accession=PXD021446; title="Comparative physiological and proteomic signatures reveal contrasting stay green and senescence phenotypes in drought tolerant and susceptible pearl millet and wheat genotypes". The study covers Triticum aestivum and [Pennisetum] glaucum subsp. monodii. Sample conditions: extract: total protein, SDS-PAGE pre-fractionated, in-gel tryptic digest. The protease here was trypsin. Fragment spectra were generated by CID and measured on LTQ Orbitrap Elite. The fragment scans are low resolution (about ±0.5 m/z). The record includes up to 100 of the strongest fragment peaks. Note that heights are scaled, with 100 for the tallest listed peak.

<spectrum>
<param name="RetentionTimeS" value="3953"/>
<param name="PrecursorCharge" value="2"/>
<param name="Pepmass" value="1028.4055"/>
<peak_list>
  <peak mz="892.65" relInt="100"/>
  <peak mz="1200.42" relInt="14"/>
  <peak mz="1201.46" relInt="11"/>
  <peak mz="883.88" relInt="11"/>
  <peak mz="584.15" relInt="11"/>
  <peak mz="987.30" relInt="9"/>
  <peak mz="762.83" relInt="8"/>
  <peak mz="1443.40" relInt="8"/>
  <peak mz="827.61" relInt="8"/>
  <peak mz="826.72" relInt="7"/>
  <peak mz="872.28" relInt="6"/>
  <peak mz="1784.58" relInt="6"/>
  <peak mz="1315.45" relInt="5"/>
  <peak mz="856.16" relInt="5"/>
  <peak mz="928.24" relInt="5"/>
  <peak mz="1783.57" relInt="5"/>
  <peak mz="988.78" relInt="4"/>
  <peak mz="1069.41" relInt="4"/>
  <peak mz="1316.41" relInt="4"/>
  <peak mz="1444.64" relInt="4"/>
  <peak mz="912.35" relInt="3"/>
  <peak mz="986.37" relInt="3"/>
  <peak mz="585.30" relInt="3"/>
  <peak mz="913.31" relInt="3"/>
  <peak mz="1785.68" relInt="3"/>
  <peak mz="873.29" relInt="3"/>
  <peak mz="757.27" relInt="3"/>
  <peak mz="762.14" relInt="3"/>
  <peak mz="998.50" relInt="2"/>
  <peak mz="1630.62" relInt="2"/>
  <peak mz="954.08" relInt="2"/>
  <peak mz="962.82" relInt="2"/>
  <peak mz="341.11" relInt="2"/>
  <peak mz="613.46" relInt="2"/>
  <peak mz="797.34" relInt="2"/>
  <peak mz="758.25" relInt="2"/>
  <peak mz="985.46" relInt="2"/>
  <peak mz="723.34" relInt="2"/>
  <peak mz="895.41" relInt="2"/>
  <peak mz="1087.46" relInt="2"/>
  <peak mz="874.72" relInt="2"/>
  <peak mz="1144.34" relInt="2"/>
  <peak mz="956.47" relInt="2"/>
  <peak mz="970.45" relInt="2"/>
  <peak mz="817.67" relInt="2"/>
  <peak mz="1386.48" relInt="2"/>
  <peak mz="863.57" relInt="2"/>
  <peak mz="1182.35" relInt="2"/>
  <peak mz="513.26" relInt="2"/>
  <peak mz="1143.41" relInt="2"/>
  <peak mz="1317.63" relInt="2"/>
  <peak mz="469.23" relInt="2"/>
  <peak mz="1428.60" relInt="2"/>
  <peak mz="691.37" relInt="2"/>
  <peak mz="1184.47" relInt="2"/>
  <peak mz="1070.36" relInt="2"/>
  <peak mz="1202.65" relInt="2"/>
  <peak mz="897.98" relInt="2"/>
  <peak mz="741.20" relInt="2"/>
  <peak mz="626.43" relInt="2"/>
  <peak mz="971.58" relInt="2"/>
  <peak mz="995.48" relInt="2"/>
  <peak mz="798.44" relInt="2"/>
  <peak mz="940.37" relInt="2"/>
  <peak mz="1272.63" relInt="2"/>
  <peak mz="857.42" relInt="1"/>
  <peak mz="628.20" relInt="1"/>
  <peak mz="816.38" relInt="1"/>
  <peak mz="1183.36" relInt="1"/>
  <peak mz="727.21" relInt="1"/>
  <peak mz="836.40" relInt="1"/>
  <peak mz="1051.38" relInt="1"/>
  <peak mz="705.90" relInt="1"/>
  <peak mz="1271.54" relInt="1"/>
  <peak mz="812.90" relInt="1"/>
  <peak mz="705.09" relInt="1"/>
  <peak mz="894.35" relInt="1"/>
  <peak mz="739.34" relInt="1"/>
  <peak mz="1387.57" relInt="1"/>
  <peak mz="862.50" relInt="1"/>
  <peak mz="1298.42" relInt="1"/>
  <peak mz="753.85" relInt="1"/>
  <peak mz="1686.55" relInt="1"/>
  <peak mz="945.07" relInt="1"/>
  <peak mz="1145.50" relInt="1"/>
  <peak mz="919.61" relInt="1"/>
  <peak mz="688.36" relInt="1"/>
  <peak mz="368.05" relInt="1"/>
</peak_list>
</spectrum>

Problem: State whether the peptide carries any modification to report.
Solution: The answer is no.

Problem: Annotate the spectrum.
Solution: y6 (757.27), y7 (872.28), y8 (987.30), y10 (1143.41), y11 (1200.42), y12 (1315.45), y14 (1443.40), y18 (1783.57), y18^2 (892.65), b11 (856.16), b12 (913.31), b14 (1069.41), b15 (1184.47), b21^2 (962.82), b10-H2O (723.34), b12-H2O (895.41), y7 13C (873.29), b14 13C (1070.36), y11 13C (1201.46), y12 13C (1316.41), y18 13C (1784.58)

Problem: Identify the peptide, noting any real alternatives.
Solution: SGGAPGGEGADGGVDDEDHDEL
Match confidence: firm

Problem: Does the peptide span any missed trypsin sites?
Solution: No missed sites.

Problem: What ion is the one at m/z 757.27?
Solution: Peak m/z 757.27 -> y6: the last 6 residues (EDHDEL), charge 1+.

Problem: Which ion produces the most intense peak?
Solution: The ion y18^2 accounts for m/z 892.65: the last 18 residues (PGGEGADGGVDDEDHDEL), charge 2+.

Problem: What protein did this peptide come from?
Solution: ER molecular chaperone (LOC123135612, R9W6A6, Triticum aestivum), residues 644 to 665; it is shared, with other genes numbering 2.